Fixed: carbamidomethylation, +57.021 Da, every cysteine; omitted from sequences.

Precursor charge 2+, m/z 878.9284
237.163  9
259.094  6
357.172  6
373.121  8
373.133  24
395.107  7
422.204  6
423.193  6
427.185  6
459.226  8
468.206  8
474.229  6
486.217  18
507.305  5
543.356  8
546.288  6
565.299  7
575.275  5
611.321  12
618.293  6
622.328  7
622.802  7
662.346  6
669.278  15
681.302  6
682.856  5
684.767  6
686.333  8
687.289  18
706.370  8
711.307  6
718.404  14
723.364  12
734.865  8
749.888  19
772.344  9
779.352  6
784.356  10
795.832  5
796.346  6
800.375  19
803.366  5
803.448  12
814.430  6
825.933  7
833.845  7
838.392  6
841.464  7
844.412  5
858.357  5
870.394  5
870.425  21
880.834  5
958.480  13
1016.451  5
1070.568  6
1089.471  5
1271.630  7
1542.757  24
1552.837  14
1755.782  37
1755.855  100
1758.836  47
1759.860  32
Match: EENISNISFTGFVSGR
Match confidence: 90%
PTMs: none | Calculated mass: 1755.8428 Da | Bonds covered: 7 of 15 | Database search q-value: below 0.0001
What each peak is: 565.30 = y5; 622.33 = y6; 1070.57 = y10; 1271.63 = y12; 749.89 = y14^2; 259.09 = b2; 373.13 = b3; 486.22 = b4; 687.29 = b6; 800.38 = b7; 468.21 = b4-H2O; 669.28 = b6-H2O; 870.39 = b8-NH3; 1016.45 = b9-H2O; 870.43 = precursor-NH3^2; 357.17 = internal ENI

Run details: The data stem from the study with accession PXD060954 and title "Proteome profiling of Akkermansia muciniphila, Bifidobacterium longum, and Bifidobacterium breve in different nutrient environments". Taxon: Akkermansia muciniphila ATCC BAA-835. Conditions of this sample: strain: ATCC BAA-835; treatment: monoculture; medium: BHI base medium; material: cell pellet; time: 24 h. Enzyme used for proteolysis: trypsin. The instrument in this experiment was timsTOF Pro.